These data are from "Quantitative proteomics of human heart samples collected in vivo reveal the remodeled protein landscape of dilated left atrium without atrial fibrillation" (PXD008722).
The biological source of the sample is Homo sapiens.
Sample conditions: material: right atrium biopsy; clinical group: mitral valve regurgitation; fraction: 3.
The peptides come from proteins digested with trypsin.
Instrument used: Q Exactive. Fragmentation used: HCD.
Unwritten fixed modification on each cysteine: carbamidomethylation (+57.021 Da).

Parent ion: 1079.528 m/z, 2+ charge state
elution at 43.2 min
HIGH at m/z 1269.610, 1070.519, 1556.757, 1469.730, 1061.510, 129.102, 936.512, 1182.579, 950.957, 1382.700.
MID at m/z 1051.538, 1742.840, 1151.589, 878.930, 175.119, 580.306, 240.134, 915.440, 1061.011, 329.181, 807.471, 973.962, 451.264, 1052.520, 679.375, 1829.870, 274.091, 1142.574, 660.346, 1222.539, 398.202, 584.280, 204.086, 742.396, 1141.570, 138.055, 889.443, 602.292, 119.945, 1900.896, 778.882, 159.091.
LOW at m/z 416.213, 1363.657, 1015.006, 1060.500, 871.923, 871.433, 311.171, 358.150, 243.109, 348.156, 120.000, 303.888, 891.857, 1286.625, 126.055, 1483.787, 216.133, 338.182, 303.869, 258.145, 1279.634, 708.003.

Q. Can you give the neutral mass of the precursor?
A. The value is 2157.041 Da, the product of (m/z − 1.00728) and 2.

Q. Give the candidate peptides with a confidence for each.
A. EKASWSSLSMDEKVELYR
Probability correct: 99%

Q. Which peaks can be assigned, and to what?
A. y1 175.119; y2 338.182; y3 451.264; y4 580.306; y5 679.375; y6 807.471; y7 936.512; y8 1051.538; y9 1182.579; y10 1269.610; y11 1382.700; y12 1469.730; y13 1556.757; y13^2 778.882; y14 1742.840; y14^2 871.923; y15 1829.870; y15^2 915.440; y16 1900.896; y16^2 950.957; y17^2 1015.006; b2 258.145; b3 329.181; b4 416.213; b5 602.292; b8 889.443; b11 1222.539; b2-H2O 240.134; b3-H2O 311.171; b4-H2O 398.202; b5-H2O 584.280; b8-H2O 871.433; p-H2O^2 1070.519; imm W 159.091

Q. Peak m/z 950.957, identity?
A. You are looking at y16^2 at m/z 950.957, which corresponds to the last 16 residues (ASWSSLSMDEKVELYR), charge 2+.

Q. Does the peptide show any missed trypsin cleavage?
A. 2 skipped, after K2 and K13.